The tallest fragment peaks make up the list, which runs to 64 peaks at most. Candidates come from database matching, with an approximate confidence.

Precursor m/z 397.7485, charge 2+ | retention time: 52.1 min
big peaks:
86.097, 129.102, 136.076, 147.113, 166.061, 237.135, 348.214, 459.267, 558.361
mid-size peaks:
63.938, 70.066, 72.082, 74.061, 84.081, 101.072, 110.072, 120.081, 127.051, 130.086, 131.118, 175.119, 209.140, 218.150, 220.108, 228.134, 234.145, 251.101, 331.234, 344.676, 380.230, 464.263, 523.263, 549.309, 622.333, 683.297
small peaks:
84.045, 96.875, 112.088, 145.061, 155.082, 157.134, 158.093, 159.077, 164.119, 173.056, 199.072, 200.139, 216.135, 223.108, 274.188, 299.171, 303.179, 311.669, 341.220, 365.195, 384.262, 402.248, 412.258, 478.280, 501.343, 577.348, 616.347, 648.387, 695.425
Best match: VHGGILAK (confidence 99%)
Mods: none
Formula: C36H63N11O9
Matched intensity: 59%
Backbone bonds with an ion: 6 of 7
Observed mass: 793.482 Da
Assigned peaks: 72.082 (Imm-V); 84.081 (Imm-K-NH3); 86.097 (Imm-L/I); 110.072 (Imm-H); 129.102 (y1-H2O); 130.086 (y1-NH3); 147.113 (y1); 200.139 (y2-H2O); 209.140 (a2); 218.150 (y2); 228.134 (internal-GGI); 237.135 (b2); 331.234 (y3); 341.220 (internal-GGIL); 348.214 (y7²⁺); 365.195 (internal-HGGI); 464.263 (b5); 501.343 (y5); 558.361 (y6); 577.348 (b6); 648.387 (b7); 695.425 (y7)

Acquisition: Experimental condition: organism: Synechococcus; treatment: cyanophage infection. The protease used was trypsin. Instrument = Q Exactive; fragmentation = HCD.